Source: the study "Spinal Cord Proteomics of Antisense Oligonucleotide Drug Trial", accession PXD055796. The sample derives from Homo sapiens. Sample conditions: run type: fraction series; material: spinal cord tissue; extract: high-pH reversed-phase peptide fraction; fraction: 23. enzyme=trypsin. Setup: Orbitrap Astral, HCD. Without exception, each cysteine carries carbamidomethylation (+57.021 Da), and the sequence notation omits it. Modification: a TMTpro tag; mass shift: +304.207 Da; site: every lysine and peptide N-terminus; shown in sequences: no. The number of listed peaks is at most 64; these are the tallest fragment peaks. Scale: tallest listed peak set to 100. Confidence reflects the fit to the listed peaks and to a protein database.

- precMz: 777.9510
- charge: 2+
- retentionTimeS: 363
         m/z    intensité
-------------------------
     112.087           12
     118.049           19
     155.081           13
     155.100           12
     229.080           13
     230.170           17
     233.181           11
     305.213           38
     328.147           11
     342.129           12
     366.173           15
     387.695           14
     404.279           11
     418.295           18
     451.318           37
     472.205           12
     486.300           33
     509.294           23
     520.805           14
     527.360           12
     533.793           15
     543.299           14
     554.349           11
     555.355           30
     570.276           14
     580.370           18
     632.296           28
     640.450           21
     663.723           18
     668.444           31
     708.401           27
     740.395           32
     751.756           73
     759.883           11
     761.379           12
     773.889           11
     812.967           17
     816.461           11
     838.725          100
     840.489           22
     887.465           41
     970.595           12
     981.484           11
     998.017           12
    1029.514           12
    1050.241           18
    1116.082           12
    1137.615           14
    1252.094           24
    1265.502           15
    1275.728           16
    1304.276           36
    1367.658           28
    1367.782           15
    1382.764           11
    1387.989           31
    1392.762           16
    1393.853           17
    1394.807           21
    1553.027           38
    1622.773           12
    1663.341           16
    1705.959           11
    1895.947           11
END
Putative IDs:
* LHLFCEK, probability 0.99
Calculated monoisotopic mass: 1553.8885 Da
Neutral mass: 1553.887 Da
Identified fragments:
305.21 → tag ion
418.30 → b1
451.32 → y1
527.36 → a2
555.36 → b2
580.37 → y2
640.45 → a3
668.44 → b3
740.40 → y3
887.47 → y4
1137.62 → y6